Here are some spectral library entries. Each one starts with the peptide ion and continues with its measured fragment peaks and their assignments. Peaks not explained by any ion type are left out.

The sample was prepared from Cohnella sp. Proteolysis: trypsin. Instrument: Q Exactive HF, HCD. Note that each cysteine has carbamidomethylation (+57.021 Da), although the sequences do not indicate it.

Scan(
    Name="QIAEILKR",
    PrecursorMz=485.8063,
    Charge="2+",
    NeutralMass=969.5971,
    m_z=np.array([102.055, 158.092, 175.119, 214.155, 224.140, 242.149, 365.236, 416.299, 425.202, 476.801, 477.298, 529.385, 658.428, 729.461]),
    rel=np.array([38, 12, 32, 36, 15, 10, 19, 21, 11, 99, 100, 22, 17, 73]),
    ion=["immonium E", "y1-NH3", "y1", "a2", "b2-H2O", "b2", "y6 2+", "y3", "b4-NH3", "prec-H2O 2+", "prec-NH3 2+", "y4", "y5", "y6"]
)
Confidence: very strong

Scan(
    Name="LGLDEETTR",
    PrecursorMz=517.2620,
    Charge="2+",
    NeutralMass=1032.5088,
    m_z=np.array([102.056, 143.118, 171.113, 175.120, 284.198, 377.216, 506.259, 635.300, 750.327, 863.411, 920.433]),
    rel=np.array([8, 24, 36, 25, 8, 13, 25, 43, 100, 31, 91]),
    ion=["immonium E", "a2", "b2", "y1", "b3", "y3", "y4", "y5", "y6", "y7", "y8"]
)
Confidence: very strong

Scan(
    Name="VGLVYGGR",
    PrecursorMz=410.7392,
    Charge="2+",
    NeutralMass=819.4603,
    m_z=np.array([112.088, 129.103, 136.076, 143.118, 157.097, 158.093, 171.113, 175.119, 185.165, 213.160, 270.182, 272.136, 289.163, 435.199, 452.226, 551.295, 664.383, 721.403]),
    rel=np.array([4, 22, 8, 5, 19, 4, 7, 25, 20, 8, 36, 5, 21, 6, 100, 66, 16, 60]),
    ion=["immonium R-NH3", "a2", "immonium Y", "internal GL-CO", "b2", "y1-NH3", "internal GL", "y1", "internal LV-CO", "internal LV", "b3", "y3-NH3", "y3", "y4-NH3", "y4", "y5", "y6", "y7"]
)
Confidence: very strong